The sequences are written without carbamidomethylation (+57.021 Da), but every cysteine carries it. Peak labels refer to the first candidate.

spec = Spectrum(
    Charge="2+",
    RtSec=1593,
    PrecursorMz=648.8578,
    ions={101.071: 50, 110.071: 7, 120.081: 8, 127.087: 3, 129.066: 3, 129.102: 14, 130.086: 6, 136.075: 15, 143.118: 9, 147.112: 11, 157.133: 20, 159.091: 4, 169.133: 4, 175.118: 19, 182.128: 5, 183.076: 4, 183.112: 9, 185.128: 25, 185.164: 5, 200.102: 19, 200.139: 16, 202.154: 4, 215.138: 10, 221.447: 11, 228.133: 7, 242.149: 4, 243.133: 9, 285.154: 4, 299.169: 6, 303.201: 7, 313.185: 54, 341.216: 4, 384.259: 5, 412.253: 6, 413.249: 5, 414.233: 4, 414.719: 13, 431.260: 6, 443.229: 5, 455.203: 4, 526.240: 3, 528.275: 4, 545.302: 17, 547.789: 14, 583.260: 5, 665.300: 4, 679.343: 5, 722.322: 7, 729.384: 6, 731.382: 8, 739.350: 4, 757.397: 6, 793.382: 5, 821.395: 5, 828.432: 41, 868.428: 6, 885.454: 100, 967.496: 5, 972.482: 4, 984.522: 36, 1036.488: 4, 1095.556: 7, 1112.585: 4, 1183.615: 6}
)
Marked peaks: y1 +K = 147.112 | y3 +GV = 303.201 | y4 +Q = 431.260 | y5 +N = 545.302 | y6 +W = 731.382 | y7 +P = 828.432 | y7++ = 414.719 | y8 +G = 885.454 | y8++ = 443.229 | y9 +V = 984.522 | y10 +Q = 1112.585 | y11 +A = 1183.615 | b2 +IA = 185.128 | b3 +Q = 313.185 | b4 +V = 412.253 | y1-H2O = 129.102 | y1-NH3 = 130.086 | y4-H2O = 413.249 | y4-NH3 = 414.233 | y5-NH3 = 528.275 | y8-NH3 = 868.428 | y9-NH3 = 967.496 | y10-NH3 = 1095.556 | a2 = 157.133 | a4 = 384.259 | int. AQ = 200.102 | int. QV-CO = 200.139 | int. QV = 228.133 | int. QVG = 285.154 | int. AQV = 299.169 | int. GPWN = 455.203 | int. PWNQ = 526.240 | int. PWNQG = 583.260 | imm(Q) = 101.071 | imm(W) = 159.091
ID: IAQVGPWNQGVK
Est. probability: 99%
Also possible: n/a
Chemical formula: C59H93N17O16
Monoisotopic mass: 1295.6986 Da
Error: +1.9 ppm
Explained intensity: 73%
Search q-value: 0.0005
Precursor neutral mass: 1295.701 Da
Order not shown by the fragments: G10-V11

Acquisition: The proteins were cleaved with trypsin.